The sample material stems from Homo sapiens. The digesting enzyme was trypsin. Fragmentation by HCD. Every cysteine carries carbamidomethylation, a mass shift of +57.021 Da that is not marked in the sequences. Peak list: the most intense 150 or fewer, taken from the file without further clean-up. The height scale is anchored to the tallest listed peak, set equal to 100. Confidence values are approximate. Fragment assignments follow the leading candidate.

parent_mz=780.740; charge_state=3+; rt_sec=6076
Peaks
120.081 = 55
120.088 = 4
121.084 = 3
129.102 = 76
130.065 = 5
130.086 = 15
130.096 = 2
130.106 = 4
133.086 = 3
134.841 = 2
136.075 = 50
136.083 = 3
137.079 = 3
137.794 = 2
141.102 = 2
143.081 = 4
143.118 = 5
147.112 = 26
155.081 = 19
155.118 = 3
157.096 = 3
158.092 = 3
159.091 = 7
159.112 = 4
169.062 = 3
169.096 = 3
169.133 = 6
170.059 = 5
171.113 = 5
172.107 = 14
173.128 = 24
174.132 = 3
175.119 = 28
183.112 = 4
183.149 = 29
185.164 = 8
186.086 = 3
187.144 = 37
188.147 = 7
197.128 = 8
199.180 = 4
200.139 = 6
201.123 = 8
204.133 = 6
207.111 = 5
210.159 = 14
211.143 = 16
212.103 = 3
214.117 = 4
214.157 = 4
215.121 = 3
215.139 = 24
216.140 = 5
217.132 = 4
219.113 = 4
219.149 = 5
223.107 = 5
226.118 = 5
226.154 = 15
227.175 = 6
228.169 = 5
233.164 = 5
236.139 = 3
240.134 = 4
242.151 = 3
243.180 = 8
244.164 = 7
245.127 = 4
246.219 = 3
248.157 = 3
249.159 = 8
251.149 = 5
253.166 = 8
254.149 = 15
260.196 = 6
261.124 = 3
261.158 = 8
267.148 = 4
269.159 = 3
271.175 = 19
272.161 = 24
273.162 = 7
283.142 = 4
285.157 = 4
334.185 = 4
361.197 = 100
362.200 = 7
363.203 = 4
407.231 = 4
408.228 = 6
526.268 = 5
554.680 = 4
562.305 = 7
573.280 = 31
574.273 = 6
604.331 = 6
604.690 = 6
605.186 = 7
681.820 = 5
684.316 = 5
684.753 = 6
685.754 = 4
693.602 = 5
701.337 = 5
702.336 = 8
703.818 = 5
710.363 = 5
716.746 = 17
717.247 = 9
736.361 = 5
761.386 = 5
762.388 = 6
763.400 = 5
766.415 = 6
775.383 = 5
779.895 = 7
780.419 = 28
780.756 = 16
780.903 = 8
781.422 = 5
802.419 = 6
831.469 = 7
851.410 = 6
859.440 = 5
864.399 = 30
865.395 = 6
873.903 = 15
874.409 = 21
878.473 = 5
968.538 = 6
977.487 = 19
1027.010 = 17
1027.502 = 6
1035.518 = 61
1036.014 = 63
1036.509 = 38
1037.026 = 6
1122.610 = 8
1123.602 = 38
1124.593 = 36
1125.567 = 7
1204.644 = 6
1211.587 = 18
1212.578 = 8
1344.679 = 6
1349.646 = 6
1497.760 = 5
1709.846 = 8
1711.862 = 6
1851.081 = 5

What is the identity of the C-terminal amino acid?
Arginine (R).

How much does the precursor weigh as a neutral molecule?
2339.198 Da [(m/z − 1.00728) × 3].

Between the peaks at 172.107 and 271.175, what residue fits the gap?
Taking the difference yields 99.068, in agreement with valine (V), residue mass 99.068.

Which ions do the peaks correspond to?
175.119 [y1], 361.197 [y2], 573.280 [y4], 701.337 [y5], 864.399 [y6], 977.487 [y7], 1211.587 [y9], 873.903 [y13(2+)], 1035.518 [y16(2+)], 172.107 [b1], 271.175 [b2], 158.092 [y1-NH3], 684.316 [y5-NH3], 1027.010 [y16-NH3(2+)], 253.166 [b2-H2O], 254.149 [b2-NH3], 243.180 [a2], 120.081 [F immonium], 136.075 [Y immonium], 159.091 [W immonium], 121.084 [F immonium M+1], 137.079 [Y immonium M+1], 362.200 [y2 M+1], 363.203 [y2 M+2], 865.395 [y6 M+1], 874.409 [y13(2+) M+1], 1027.502 [y16-NH3(2+) M+1], 1036.014 [y16(2+) M+1], 1036.509 [y16(2+) M+2]

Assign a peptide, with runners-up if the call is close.
(+43.01)-KVPLLHNFHSFLYQPDWR
Assignment confidence: high
Other contenders: -